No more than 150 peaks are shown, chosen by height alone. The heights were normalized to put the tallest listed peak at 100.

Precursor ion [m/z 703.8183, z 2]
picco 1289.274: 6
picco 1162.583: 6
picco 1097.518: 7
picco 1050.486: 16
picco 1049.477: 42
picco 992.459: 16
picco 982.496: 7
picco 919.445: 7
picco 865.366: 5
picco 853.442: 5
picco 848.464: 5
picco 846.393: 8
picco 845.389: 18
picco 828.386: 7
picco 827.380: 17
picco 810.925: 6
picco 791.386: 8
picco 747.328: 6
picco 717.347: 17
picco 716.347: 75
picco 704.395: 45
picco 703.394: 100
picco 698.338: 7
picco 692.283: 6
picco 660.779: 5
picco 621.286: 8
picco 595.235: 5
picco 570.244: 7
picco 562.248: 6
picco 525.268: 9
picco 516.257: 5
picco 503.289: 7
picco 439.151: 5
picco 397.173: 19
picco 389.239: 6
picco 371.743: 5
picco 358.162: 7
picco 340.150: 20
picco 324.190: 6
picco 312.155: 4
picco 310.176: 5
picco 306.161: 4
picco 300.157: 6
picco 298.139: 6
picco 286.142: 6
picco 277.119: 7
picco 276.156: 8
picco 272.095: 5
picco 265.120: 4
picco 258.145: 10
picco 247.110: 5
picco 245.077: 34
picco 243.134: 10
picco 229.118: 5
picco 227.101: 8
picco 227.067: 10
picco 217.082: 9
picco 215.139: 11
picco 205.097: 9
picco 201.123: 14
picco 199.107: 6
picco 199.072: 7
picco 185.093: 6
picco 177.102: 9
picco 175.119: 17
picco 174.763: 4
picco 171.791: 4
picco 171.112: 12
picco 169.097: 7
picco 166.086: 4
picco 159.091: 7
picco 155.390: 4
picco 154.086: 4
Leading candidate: EDLGFEPDDLEK (confidence 0.99)
Modified residues: none
Elemental formula: C61H91N13O25
Monoisotopic mass: 1405.6249 Da
Precursor error: -2.0 ppm
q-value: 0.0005
Organism: Aquifex aeolicus
Specificity: one end was not made by the enzyme
Order not fixed by the main ion series: E1-D2, P7-D9, E11-K12
Annotated peaks: internal LG = 171.112, internal GF-CO = 177.102, internal EP-CO = 199.107, internal DL-CO = 201.123, internal GF = 205.097, internal LE-CO = 215.139, a2 = 217.082, b2-H2O = 227.067, internal EP = 227.101, internal DL = 229.118, internal LE = 243.134, b2 = 245.077, y2-H2O = 258.145, y2 = 276.156, internal FE = 277.119, internal DLG = 286.142, b3-H2O = 340.150, b3 = 358.162, y3 = 389.239, b4-H2O = 397.173, b5 = 562.248, internal PDDLE = 570.244, y6-H2O = 698.338, y6 = 716.347, y6 iso1 = 717.347, y7-H2O = 827.380, y7-H2O iso1 = 828.386, y7 = 845.389, y7 iso1 = 846.393, y8 = 992.459, y9 = 1049.477, y9 iso1 = 1050.486

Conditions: Biological source: Aquifex aeolicus. Experimental condition: strain: VF5; material: cells; medium: SME mineral medium with thiosulfate under H2/CO2; time: late exponential phase; extract: total protein extract (5% SDS), S-Trap digestion. Protease for the digest: trypsin. The instrument in this experiment was Q Exactive; ions were fragmented by HCD.